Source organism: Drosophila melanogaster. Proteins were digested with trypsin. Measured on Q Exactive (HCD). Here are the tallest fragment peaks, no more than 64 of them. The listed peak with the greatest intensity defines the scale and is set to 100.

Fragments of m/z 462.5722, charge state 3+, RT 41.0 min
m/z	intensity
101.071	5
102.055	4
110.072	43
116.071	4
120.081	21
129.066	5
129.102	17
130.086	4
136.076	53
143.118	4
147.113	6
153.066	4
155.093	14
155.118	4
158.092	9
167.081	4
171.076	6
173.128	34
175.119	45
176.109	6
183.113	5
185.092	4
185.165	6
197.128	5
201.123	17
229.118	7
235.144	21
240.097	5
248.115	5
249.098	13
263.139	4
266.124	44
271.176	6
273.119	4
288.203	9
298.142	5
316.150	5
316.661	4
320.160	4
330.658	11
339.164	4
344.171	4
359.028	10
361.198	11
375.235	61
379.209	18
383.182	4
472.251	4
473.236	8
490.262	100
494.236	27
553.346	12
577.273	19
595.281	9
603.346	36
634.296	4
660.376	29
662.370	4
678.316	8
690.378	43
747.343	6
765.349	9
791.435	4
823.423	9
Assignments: 175.119 = y1; 288.203 = y2; 375.235 = y3; 490.262 = y4; 603.346 = y5; 690.378 = y6; 266.124 = b2; 379.209 = b3; 494.236 = b4; 595.281 = b5; 298.142 = b5++; 158.092 = y1-NH3; 271.176 = y2-NH3; 472.251 = y4-H2O; 473.236 = y4-NH3; 248.115 = b2-H2O; 249.098 = b2-NH3; 361.198 = b3-H2O; 577.273 = b5-H2O; 678.316 = b6-H2O; 765.349 = b7-H2O; 383.182 = b7-H2O++; 173.128 = internal SL-CO; 183.113 = internal SL-H2O; 201.123 = internal SL; 229.118 = internal ID; 316.150 = internal SLD; 101.071 = imm Q; 110.072 = imm H
Matches:
  HQIDTTSLDSIR | 0.99
Mods: none
Chemical formula: C57H96N18O22
Precursor mass error: +0.1 ppm
Backbone bonds with an ion: 10 of 11
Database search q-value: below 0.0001
Precursor neutral mass: 1384.695 Da
Order not fixed by the main ion series: H1-Q2